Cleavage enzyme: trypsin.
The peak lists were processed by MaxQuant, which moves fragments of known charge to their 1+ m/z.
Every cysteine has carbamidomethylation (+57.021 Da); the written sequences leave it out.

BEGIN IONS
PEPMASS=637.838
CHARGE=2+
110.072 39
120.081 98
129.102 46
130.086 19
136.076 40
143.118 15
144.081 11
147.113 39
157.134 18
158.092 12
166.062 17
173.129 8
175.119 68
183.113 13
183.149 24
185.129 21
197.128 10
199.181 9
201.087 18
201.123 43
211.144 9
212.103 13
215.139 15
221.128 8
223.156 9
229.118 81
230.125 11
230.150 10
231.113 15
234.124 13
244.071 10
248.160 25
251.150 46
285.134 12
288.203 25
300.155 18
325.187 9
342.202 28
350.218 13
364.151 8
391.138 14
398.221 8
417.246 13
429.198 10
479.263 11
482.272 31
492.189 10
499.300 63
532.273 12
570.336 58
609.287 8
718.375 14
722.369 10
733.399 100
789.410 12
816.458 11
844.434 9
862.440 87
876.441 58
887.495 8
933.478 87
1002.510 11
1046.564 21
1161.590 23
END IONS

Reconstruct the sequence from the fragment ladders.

Precursor record: m/z 637.838 | charge 2+ | neutral mass 1273.661 Da.

The y series is read from the C-terminus and starts from water plus a proton (19.018):
y1 175.119: +156.101 = R
y2 288.203: +113.084 = L/I
y4 499.300: +211.097 = perhaps N + P (order unknown)
y5 570.336: +71.036 = A
y6 733.399: +163.063 = Y
y7 862.440: +129.041 = E
y8 933.478: +71.038 = A
y9 1046.564: +113.086 = L/I
y10 1161.590: +115.026 = D
Remaining mass between the last y ion and MH+: 113.08 = L/I

Series: b; read from: N-terminus; start: a proton (1.007):
b2 229.118: +228.111 = perhaps D + L/I, or E + V, or M + P (order unknown)
b3 342.202: +113.084 = L/I

These singly charged ions give only part of the sequence: LDLAEYA[211.097 Da]LR. Any L could be I.

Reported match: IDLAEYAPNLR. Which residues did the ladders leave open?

The gap of 211.097 is PN, calculated 211.096.
Calculated mass 1273.667 Da; observed 1273.661 Da.

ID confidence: 99%
Explained peaks: 733.399 [y6]; 933.478 [y8]; 862.440 [y7]; 229.118 [b2]; 175.119 [y1]; 499.300 [y4]; 570.336 [y5]; 201.123 [a2]; 136.076 [immonium Y]; 482.272 [y4-NH3]; 342.202 [b3]; 288.203 [y2]; 1161.590 [y10]; 1046.564 [y9]; 185.129 [internal-LA]; 300.155 [internal-DLA]; 157.134 [internal-LA-CO]; 201.087 [internal-AE]; 212.103 [internal-PN]; 158.092 [y1-NH3]; 429.198 [internal-DLAE]; 325.187 [internal-PNL]; 844.434 [y7-H2O]; 364.151 [internal-AEY]